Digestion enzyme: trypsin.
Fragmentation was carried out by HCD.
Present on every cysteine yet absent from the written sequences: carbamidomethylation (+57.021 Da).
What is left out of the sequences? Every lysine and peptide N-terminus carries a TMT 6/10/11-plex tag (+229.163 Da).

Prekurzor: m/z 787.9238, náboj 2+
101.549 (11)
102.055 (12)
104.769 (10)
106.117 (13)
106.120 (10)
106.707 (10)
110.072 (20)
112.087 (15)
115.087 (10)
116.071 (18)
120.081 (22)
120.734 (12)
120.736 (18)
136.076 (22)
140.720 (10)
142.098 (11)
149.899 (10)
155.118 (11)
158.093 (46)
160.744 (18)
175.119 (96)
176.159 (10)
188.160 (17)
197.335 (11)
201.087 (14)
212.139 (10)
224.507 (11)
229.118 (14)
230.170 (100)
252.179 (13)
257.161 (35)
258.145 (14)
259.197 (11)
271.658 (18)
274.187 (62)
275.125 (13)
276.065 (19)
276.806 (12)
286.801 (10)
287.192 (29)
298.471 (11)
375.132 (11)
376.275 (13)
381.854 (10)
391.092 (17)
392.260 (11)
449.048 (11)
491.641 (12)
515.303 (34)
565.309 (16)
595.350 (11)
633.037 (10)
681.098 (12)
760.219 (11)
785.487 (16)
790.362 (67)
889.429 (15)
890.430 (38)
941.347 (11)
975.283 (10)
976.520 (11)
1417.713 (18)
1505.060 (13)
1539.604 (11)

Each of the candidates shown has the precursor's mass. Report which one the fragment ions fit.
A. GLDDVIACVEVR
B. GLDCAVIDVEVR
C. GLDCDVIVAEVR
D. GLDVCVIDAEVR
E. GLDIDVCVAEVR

Choose C, GLDCDVIVAEVR. Matched ions (b and y): 4 for A, 4 for B, 7 for C, 4 for D and 4 for E.

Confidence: 99%
Peaks accounted for:
m/z 175.119: y1
m/z 274.187: y2
m/z 785.487: y7
m/z 287.192: b1
m/z 515.303: b3
m/z 790.362: b5
m/z 889.429: b6
m/z 158.093: y1-NH3
m/z 257.161: y2-NH3
m/z 259.197: a1
m/z 375.132: int(CDV)
m/z 391.092: int(DCD)
m/z 102.055: imm(E)
m/z 112.087: imm(R-NH3)
m/z 230.170: whole tag